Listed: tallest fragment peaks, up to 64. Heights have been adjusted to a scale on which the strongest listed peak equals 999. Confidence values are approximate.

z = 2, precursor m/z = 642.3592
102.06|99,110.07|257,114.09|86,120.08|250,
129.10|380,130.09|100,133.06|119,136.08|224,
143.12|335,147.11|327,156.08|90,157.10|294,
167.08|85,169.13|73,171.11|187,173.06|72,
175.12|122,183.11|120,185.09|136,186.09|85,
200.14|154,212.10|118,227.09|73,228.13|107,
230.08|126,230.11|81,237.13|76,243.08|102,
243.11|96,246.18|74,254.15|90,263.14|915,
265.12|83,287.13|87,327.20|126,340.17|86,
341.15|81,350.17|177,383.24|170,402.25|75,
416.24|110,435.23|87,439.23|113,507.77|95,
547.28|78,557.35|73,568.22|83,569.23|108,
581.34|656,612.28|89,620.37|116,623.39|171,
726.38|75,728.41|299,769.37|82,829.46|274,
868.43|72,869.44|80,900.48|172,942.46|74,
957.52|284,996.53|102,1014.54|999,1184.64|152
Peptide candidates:
1. VGIGGATFPTHVK (secure)
Chemical formula: C59H94N16O16; Theoretical neutral mass: 1282.7034 Da; Matched intensity: 57%; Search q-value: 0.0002; Specificity: one end was not made by the enzyme
Ion assignments:
immonium H 110.07
immonium F 120.08
a2 129.10
y1-NH3 130.09
int GI-CO 143.12
y1 147.11
b2 157.10
int GI 171.11
int GGA 186.09
int GAT-H2O 212.10
int GIG 228.13
int GAT 230.11
int HV 237.13
y2 246.18
int GGAT 287.13
b4 327.20
y3 383.24
int PTHV 435.23
y10^2 507.77
y5 581.34
y6 728.41
y7 829.46
y8 900.48
y9 957.52
y10-H2O 996.53
y10 1014.54
y12 1184.64

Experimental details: The digest was prepared with trypsin. These are HCD spectra acquired on Q Exactive HF.